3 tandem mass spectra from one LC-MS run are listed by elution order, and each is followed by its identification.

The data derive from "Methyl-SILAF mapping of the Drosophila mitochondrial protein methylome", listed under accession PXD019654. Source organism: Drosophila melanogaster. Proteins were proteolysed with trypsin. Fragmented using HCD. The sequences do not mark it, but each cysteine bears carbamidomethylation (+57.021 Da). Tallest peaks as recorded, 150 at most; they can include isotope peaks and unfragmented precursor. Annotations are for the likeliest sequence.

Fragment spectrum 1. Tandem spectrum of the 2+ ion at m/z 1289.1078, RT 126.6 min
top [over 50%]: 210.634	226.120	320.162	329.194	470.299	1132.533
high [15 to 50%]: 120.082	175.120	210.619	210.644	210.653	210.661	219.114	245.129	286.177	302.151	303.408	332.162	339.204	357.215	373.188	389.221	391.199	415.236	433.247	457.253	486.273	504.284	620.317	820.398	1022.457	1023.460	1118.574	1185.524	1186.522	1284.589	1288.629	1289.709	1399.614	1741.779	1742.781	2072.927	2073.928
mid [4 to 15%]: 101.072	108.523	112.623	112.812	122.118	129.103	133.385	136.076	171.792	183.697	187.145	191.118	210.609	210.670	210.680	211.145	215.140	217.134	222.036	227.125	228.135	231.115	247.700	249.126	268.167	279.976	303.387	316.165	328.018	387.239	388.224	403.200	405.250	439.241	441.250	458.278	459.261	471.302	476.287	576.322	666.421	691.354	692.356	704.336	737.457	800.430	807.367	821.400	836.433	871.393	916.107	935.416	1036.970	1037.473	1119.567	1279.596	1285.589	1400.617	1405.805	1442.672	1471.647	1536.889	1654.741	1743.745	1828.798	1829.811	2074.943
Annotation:
- y1, 175.12
- y3, 329.19
- y4, 457.25
- y5, 620.32
- y6, 691.35
- y7, 820.40
- y9, 1022.46
- y10, 1185.52
- y11, 1284.59
- y12, 1399.61
- y16, 1741.78
- y16++, 871.39
- y17, 1828.80
- y19, 2072.93
- y19++, 1036.97
- b2, 219.11
- b3, 320.16
- b4, 433.25
- b5, 504.28
- y4-H2O, 439.24
- b3-H2O, 302.15
- b4-H2O, 415.24
- b5-H2O, 486.27
- a2, 191.12
- a4, 405.25
- a5, 476.29
- p-H2O++, 1279.60
- internal TLA-H2O, 268.17
- internal TLA, 286.18
- internal APF, 316.17
- internal PFS, 332.16
- internal APFS, 403.20
- imm Q, 101.07
- imm F, 120.08
- imm Y, 136.08
- y6 isotope, 692.36
- y7 isotope, 821.40
- y9 isotope, 1023.46
- y19++ isotope, 1037.47
- y10 isotope, 1186.52
- y11 isotope, 1285.59
- y12 isotope, 1400.62
- y16 isotope, 1742.78
- y17 isotope, 1829.81
- y19 isotope, 2073.93
- y19 2nd isotope, 2074.94
Best hit: AFTLAPFSPSSADVYSDEAYQPGR with an M+1 precursor
Confidence: 99%

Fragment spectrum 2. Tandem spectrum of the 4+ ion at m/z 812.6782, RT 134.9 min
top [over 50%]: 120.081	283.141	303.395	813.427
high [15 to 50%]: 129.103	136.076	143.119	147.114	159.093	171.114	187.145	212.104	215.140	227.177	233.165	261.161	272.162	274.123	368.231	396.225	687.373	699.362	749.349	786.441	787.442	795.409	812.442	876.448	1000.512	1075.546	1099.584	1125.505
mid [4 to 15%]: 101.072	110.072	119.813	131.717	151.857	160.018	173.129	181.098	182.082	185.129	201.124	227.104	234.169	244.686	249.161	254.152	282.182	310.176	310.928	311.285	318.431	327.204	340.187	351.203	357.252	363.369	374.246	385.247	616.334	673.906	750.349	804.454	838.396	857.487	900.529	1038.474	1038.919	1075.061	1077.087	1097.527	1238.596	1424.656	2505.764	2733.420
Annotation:
- y1, 147.11
- y2, 310.18
- y15++, 876.45
- b2, 261.16
- b3, 374.25
- b9, 1000.51
- b10, 1099.58
- b15++, 804.45
- y1-H2O, 129.10
- b25-NH3, 2733.42
- a2, 233.17
- internal GVP, 254.15
- internal PNA, 283.14
- internal PNAI, 396.23
- imm F, 120.08
- imm Y, 136.08
- a2 isotope, 234.17
Best hit: FILKPDDNGVPNAILTLDNVTLDDRGEYK with an M+2 precursor
Confidence: 90%

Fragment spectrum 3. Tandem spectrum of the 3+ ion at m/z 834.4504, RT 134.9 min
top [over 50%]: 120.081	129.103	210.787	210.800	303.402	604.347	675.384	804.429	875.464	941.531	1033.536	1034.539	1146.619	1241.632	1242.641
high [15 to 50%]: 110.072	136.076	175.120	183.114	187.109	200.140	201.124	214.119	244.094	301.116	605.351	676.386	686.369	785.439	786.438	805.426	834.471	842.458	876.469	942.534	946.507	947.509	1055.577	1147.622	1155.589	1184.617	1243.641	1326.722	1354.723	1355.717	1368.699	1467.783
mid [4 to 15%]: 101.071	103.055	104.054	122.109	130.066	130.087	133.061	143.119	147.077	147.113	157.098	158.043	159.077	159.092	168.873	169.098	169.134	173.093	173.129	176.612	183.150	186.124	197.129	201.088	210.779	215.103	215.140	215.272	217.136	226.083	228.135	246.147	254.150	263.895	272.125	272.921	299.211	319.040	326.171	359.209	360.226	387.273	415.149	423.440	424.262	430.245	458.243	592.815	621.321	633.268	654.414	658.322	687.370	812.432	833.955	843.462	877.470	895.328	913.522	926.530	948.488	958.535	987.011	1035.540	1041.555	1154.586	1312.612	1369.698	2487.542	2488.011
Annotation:
- y1, 147.11
- y4, 360.23
- y5++, 254.15
- y6, 604.35
- y7, 675.38
- y8, 804.43
- y9, 875.46
- y10, 946.51
- y11, 1033.54
- y12, 1146.62
- b6, 686.37
- b7, 785.44
- b8, 842.46
- b9, 941.53
- b10, 1055.58
- b11, 1184.62
- b11++, 592.82
- b12, 1241.63
- b12++, 621.32
- b13, 1354.72
- y1-H2O, 129.10
- y1-NH3, 130.09
- a13, 1326.72
- internal VG, 157.10
- internal SA, 159.08
- internal AP, 169.10
- internal AE-CO, 173.09
- internal IS-CO, 173.13
- internal IS-H2O, 183.11
- internal VN-CO, 186.12
- internal AE, 201.09
- internal IS, 201.12
- internal VN, 214.12
- internal NE-H2O, 226.08
- internal NE, 244.09
- internal AAE, 272.13
- internal NEG, 301.12
- internal PFGGV, 458.24
- imm M, 104.05
- imm F, 120.08
- y6 isotope, 605.35
- y7 isotope, 676.39
- b6 isotope, 687.37
- b7 isotope, 786.44
- y8 isotope, 805.43
- b8 isotope, 843.46
- y9 isotope, 876.47
- y9 2nd isotope, 877.47
- b9 isotope, 942.53
- y10 isotope, 947.51
- y11 isotope, 1034.54
- y11 2nd isotope, 1035.54
- y12 isotope, 1147.62
- b12 isotope, 1242.64
- b12 2nd isotope, 1243.64
- b13 isotope, 1355.72
Best hit: RLEVGMVGVNEGIISAAEAPFGGVK with an M+1 precursor
Confidence: 99%